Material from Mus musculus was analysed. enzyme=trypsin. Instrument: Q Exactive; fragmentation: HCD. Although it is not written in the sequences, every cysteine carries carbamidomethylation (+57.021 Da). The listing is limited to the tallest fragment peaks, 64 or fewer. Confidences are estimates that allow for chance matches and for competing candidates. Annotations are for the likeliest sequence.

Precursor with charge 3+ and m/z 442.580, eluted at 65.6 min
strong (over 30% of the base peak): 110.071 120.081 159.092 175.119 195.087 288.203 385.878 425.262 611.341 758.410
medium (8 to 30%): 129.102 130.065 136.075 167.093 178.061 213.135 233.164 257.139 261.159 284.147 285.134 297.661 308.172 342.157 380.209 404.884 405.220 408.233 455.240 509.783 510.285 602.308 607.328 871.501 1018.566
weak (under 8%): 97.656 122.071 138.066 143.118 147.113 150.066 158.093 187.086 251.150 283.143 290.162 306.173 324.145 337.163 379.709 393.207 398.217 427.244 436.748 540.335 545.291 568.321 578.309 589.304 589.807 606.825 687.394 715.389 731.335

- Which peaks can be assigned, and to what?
  m/z 175.119: y1 +R
m/z 288.203: y2 +L
m/z 425.262: y3 +H
m/z 213.135: y3++
m/z 611.341: y4 +W
m/z 306.173: y4++
m/z 758.410: y5 +F
m/z 379.709: y5++
m/z 871.501: y6 +L
m/z 1018.566: y7 +F
m/z 509.783: y7++
m/z 578.309: y8++ +H
m/z 385.878: y8+++
m/z 606.825: y9++ +G
m/z 404.884: y9+++
m/z 308.172: b3 +IGH
m/z 455.240: b4 +F
m/z 568.321: b5 +L
m/z 715.389: b6 +F
m/z 158.093: y1-NH3
m/z 408.233: y3-NH3
m/z 297.661: y4-NH3++
m/z 290.162: b3-H2O
m/z 143.118: a2
m/z 427.244: a4
m/z 687.394: a6
m/z 167.093: internal GH-CO
m/z 195.087: internal GH
m/z 233.164: internal FL-CO
m/z 251.150: internal HL
m/z 257.139: internal HF-CO
m/z 261.159: internal FL
m/z 285.134: internal HF
m/z 324.145: internal WH
m/z 342.157: internal GHF
m/z 398.217: internal HFL
m/z 110.071: immonium H
m/z 120.081: immonium F
m/z 159.092: immonium W
m/z 405.220: y9+++ iso1
m/z 510.285: y7++ iso1

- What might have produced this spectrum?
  {"IGHFLFWHLR": 0.99}